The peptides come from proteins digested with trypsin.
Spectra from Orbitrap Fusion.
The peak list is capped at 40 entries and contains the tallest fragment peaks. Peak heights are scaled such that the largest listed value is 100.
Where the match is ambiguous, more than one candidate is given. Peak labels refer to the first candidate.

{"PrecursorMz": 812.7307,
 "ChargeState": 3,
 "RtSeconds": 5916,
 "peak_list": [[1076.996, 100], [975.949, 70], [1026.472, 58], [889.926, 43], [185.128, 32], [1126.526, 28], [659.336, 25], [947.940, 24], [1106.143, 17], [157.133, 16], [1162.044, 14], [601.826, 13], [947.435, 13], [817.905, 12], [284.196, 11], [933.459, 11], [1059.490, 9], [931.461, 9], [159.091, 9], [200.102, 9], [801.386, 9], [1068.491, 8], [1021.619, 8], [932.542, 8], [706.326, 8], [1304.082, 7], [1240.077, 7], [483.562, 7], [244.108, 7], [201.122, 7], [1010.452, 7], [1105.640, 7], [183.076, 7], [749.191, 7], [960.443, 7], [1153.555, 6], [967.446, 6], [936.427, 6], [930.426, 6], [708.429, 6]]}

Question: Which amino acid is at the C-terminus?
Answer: That is arginine (R).

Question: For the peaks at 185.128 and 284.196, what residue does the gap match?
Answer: That is a gap of 99.068, so it matches valine (V) (residue mass 99.068).

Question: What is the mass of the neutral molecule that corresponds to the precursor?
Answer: 2435.170 Da, calculated as (m/z − 1.00728) × 3.

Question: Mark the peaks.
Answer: 157.133 [a2], 159.091 [Imm-W], 185.128 [b2], 201.122 [internal VT], 284.196 [b3], 601.826 [y9^2+], 659.336 [y10^2+], 817.905 [y13^2+], 889.926 [y15^2+], 933.459 [y7], 947.435 [y16^2+], 947.940 [y16^2+ isotope], 967.446 [y17-NH3^2+], 975.949 [y17^2+], 1026.472 [y18^2+], 1068.491 [y19-NH3^2+], 1076.996 [y19^2+], 1126.526 [y20^2+], 1153.555 [y21-NH3^2+], 1162.044 [y21^2+]

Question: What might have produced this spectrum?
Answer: LAVTTGDGSTTDDRIPTPWYNR, 99%